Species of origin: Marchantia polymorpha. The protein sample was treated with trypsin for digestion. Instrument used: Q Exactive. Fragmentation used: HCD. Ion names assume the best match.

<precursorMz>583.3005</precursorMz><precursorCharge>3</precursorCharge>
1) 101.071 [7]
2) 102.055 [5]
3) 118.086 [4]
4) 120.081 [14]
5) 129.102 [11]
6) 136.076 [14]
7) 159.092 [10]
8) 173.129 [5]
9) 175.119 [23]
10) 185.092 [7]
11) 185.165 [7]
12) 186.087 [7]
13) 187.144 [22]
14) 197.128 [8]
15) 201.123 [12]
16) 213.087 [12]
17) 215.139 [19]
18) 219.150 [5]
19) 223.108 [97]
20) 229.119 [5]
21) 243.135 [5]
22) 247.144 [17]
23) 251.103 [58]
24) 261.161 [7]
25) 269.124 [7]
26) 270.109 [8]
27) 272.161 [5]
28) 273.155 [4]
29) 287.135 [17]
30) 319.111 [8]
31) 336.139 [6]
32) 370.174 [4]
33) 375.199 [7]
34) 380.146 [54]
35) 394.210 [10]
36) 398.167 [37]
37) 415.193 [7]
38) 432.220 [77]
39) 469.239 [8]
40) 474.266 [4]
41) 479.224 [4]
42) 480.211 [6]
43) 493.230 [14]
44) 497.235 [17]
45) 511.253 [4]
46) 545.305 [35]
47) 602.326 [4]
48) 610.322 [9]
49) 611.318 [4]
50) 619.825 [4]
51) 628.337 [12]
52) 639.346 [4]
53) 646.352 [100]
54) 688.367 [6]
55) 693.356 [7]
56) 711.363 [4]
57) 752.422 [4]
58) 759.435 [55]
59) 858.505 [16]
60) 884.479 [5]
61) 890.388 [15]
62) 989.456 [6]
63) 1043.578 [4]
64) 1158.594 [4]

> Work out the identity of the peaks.
ion	m/z
y1 +R	175.12
y3 +AE	375.20
y4 +G	432.22
y5 +I	545.31
y5++	273.16
y6 +T	646.35
y7 +I	759.44
y8 +V	858.51
y10 +GQ	1043.58
y12++ +PD	628.34
b2 +SY	251.10
b3 +E	380.15
b4 +L	493.23
b8	890.39
b9 +V	989.46
y2-NH3	287.14
y4-NH3	415.19
y12-NH3++	619.83
a2	223.11
internal PD-CO	185.09
internal GQ	186.09
internal IT-CO	187.14
internal IT-H2O	197.13
internal PD	213.09
internal IT	215.14
internal EL	243.14
internal PDG	270.11
internal TIG	272.16
internal PDGQ	398.17
internal PDGQV	497.24
internal PDGQVI	610.32
imm Q	101.07
imm E	102.06
imm Y	136.08

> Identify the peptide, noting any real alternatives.
SYELPDGQVITIGAER, 99%

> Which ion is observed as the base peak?
That peak, m/z 646.352, is y6: the last 6 residues (TIGAER), charge 1+.